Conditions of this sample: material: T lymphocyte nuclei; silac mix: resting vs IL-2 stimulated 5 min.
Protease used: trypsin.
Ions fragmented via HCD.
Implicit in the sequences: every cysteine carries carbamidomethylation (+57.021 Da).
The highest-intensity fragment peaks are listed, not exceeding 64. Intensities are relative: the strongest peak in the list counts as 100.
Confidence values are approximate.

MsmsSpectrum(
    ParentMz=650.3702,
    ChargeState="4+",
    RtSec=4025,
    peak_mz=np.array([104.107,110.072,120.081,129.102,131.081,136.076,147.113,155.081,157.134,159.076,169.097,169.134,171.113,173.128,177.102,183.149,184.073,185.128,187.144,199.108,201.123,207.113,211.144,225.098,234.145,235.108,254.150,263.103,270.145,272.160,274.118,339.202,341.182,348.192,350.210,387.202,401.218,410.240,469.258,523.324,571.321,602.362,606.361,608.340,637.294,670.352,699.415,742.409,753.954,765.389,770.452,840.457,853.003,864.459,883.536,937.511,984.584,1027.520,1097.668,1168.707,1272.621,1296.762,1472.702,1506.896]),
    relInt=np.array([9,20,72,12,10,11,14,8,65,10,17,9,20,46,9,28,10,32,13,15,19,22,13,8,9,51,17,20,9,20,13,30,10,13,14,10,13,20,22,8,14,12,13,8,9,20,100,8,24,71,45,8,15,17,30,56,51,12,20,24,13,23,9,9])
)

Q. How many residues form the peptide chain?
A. 25 residues.

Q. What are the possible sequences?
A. ALSFLGFSAPTPIQALTLAPAIRDK
Confidence in the match: 99%

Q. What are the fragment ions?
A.
ion	m/z
immonium F	120.081
y1-18	129.102
internal SA-28	131.081
y1	147.113
a2	157.134
internal SA	159.076
internal AP	169.097
internal LG	171.113
internal LS-28	173.128
internal PI-28	183.149
b2	185.128
internal PT	199.108
internal LS	201.123
internal SF-28	207.113
internal PI	211.144
internal SF	235.108
b3-18	254.150
internal APT	270.145
b3	272.160
internal PIQ	339.202
internal LSF	348.192
y6^2+	350.210
b4-18	401.218
internal PIQA	410.240
internal PIQAL	523.324
b6-18	571.321
y5	602.362
internal PTPIQA	608.340
y6	699.415
y14^2+	753.954
y7	770.452
y16^2+	853.003
y8	883.536
y9	984.584
y10	1097.668
y11	1168.707
y12	1296.762
y14	1506.896

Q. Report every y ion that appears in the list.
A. y1, y5, y6, y7, y8, y9, y10, y11, y12, y14 and y16.